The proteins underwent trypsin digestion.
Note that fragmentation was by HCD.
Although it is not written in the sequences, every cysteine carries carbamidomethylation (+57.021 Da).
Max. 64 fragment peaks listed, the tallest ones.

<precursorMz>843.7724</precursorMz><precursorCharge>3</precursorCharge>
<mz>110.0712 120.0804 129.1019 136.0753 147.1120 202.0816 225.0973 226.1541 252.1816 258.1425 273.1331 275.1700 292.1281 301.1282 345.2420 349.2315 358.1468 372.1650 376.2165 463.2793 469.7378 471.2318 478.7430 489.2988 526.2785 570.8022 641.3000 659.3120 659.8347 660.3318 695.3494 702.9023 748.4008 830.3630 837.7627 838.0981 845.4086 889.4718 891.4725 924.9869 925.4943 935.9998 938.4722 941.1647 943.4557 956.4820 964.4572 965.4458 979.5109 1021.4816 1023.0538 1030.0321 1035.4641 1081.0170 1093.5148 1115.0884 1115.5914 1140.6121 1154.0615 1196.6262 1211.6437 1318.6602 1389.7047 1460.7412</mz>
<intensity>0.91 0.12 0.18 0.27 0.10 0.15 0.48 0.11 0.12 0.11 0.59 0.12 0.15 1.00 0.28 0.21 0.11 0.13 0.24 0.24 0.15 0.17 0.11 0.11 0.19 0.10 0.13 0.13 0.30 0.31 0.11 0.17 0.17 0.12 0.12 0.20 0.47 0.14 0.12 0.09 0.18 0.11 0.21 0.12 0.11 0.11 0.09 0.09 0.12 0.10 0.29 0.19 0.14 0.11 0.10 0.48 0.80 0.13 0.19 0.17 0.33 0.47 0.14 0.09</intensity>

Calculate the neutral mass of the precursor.
Neutral mass = 3 × (m/z − 1.00728) = 2528.295 Da.

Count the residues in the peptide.
23 amino acid residues.

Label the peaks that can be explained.
147.1120: y1 +K
275.1700: y2 +Q
376.2165: y3 +T
489.2988: y4 +L
748.4008: y6 +CV
1093.5148: y9 +ETD
1318.6602: y11 +PK
659.8347: y11++
1389.7047: y12 +A
695.3494: y12++
1460.7412: y13 +A
935.9998: y17++
979.5109: y18++ +S
1030.0321: y19++ +T
1115.0884: y21++ +GI
1196.6262: y22++ +Y
301.1282: b2 +HY
358.1468: b3 +G
471.2318: b4 +I
659.3120: b6 +TS
956.4820: b9 +PIS
478.7430: b9++
1140.6121: b11 +LA
570.8022: b11++
1211.6437: b12 +A
129.1019: y1-H2O
258.1425: y2-NH3
845.4086: y7-H2O
641.3000: b6-H2O
938.4722: b9-H2O
469.7378: b9-H2O++
526.2785: b10-H2O++
273.1331: a2
837.7627: precursor-H2O+++
838.0981: precursor-NH3+++
226.1541: int PK
110.0712: H immonium
136.0753: Y immonium
660.3318: y11++ 13C
1115.5914: y21++ 13C

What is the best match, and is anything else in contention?
  HYGITSPISLAAPKETDCVLTQK (confidence 99%)

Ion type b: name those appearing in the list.
b2, b3, b4, b6, b9, b11 and b12.

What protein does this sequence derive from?
Poly(A) polymerase alpha (PAPOLA, P51003), residues 19 to 41.